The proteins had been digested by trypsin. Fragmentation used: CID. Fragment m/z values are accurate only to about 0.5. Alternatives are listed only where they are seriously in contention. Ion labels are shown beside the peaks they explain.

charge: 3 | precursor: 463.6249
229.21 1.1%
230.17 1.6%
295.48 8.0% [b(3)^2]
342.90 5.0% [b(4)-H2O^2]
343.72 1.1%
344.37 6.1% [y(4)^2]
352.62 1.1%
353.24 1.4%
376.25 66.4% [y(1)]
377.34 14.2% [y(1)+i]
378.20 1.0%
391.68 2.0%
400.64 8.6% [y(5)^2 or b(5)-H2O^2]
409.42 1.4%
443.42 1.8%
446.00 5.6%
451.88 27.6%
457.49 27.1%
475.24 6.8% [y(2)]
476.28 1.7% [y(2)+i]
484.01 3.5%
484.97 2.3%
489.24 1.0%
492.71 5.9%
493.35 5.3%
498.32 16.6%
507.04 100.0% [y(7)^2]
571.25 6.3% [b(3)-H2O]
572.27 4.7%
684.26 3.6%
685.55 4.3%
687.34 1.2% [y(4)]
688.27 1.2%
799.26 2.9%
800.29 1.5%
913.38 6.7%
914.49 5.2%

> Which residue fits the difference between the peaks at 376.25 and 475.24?
A difference of 98.99 is observed; it matches valine (V), residue mass 99.07.

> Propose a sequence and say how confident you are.
[TMT6plex]-M[Oxidation]LVIDPVK[TMT6plex] (prob. 0.85)

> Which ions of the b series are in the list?
b3.

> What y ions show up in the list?
y1, y2, y4 and y7.